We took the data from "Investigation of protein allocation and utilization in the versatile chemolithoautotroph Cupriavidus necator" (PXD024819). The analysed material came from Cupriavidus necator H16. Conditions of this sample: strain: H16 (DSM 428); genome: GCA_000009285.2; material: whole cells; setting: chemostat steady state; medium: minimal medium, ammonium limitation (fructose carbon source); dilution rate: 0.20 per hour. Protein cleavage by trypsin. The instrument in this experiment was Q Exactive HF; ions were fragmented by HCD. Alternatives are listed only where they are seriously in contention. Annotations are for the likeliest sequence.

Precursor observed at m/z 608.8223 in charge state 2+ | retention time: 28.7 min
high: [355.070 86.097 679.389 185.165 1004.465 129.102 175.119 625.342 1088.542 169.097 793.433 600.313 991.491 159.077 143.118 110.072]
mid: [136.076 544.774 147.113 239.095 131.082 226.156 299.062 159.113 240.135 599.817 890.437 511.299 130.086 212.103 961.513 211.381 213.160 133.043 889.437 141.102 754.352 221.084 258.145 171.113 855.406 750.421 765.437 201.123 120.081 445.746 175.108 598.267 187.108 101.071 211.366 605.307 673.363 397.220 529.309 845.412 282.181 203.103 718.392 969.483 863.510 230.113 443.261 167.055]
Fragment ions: 175.119 [y1], 605.307 [y5], 718.392 [y6], 890.437 [y8], 991.491 [y9], 1088.542 [y10], 544.774 [y10²⁺], 226.156 [b2], 599.817 [prec-H2O²⁺], 600.313 [prec-NH3²⁺], 86.097 [L/I immonium]
Rank 1: KPTGDILAMDR
Confidence: 0.99
Lower-ranked matches: none found
Modifications: none | Theoretical neutral mass: 1215.6282 Da | Error: +1.6 ppm | Backbone bonds with an ion: 6 of 10 | Protein's organism: Cupriavidus necator | Order taken from the database: G4-D5, L7-D10